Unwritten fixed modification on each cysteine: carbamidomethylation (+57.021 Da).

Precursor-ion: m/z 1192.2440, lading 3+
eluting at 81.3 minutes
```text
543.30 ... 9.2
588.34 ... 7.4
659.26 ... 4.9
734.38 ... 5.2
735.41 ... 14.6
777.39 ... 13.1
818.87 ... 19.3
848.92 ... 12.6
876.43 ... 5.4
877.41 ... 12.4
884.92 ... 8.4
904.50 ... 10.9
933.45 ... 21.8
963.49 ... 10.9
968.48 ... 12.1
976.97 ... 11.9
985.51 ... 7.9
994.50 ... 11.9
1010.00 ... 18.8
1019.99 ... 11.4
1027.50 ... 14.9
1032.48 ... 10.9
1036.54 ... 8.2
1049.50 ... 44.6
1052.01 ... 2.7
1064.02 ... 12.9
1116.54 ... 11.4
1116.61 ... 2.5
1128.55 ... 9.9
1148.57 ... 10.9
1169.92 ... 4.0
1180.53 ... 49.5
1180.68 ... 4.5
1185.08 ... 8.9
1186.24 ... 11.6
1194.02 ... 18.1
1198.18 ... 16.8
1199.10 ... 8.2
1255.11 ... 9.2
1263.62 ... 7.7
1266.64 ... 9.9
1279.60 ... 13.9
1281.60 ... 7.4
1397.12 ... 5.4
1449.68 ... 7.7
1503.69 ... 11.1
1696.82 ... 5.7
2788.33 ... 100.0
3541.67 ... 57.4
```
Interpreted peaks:
734.38  y6
735.41  b7
904.50  b9-17
933.45  b19(2+)
968.48  b20-17(2+)
976.97  b20(2+)
1027.50  b21(2+)
1032.48  y9-17
1036.54  b10
1049.50  y9
1116.54  y10-64
1148.57  b23(2+)
1180.53  y10
1186.24  precursor-18(3+)
1255.11  b25-17(2+)
1263.62  b25(2+)
1266.64  b12
1279.60  y11
Possible identities:
1) VSHQAVLSVDETGTEAAAVSTIEVMPMSM(+15.99)PETIK (0.85)
PTMs: oxidation on M29
Molecular formula: C151H252N38O55S3
Mass error: -4.2 ppm
Share of listed intensity explained: 39%
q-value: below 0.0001
Protein match: Serpin family A member 4 (LOC116046957, A0A8C9YKM6)
Order not shown by the fragments: V1-L7, S8-D10, E11-T12, G13-V19, I22-E23, P26-S28, M29-K34

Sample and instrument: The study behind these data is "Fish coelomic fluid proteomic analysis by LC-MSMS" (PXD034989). enzyme=trypsin. The instrument used was timsTOF Pro.